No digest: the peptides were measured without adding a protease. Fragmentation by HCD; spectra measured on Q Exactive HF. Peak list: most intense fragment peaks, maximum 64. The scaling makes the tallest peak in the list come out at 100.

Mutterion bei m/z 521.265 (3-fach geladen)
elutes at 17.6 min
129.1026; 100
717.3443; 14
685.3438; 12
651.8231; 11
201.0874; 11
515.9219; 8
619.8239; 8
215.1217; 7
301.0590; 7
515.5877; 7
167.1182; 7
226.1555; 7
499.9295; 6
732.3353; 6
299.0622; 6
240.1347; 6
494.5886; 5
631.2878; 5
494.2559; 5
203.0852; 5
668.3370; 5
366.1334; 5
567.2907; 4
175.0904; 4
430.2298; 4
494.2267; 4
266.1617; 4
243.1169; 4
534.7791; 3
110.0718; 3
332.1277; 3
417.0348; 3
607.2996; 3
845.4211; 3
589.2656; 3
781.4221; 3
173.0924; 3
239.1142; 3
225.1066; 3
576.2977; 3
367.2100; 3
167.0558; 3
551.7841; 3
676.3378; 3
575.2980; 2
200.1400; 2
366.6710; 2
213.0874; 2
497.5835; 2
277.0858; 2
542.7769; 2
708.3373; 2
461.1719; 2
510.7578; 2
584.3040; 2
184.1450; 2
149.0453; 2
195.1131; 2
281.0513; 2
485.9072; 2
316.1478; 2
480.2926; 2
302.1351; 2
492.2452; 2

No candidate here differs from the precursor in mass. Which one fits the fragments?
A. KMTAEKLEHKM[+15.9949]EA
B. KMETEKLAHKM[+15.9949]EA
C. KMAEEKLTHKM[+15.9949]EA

C

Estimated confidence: 99%
Annotation: 110.0718: H immonium | 201.0874: y2-18 | 243.1169: b2-17 | 302.1351: y3-64 | 316.1478: y5^2 | 332.1277: internal MAE | 366.1334: y3 | 366.6710: y6^2 | 367.2100: internal THK | 430.2298: y4-64 | 461.1719: internal MAEE | 480.2926: internal KLTH | 494.2267: y4 | 499.9295: prec-64^3 | 515.5877: prec-17^3 | 515.9219: prec-17^3 M+1 | 534.7791: b9^2 | 542.7769: y9-18^2 | 551.7841: y9^2 | 567.2907: y5-64 | 589.2656: b5 | 607.2996: y10-18^2 | 619.8239: y11-64^2 | 631.2878: y5 | 651.8231: y11^2 | 668.3370: y6-64 | 685.3438: y12-64^2 | 708.3373: y12-18^2 | 717.3443: y12^2 | 732.3353: y6 | 781.4221: y7-64 | 845.4211: y7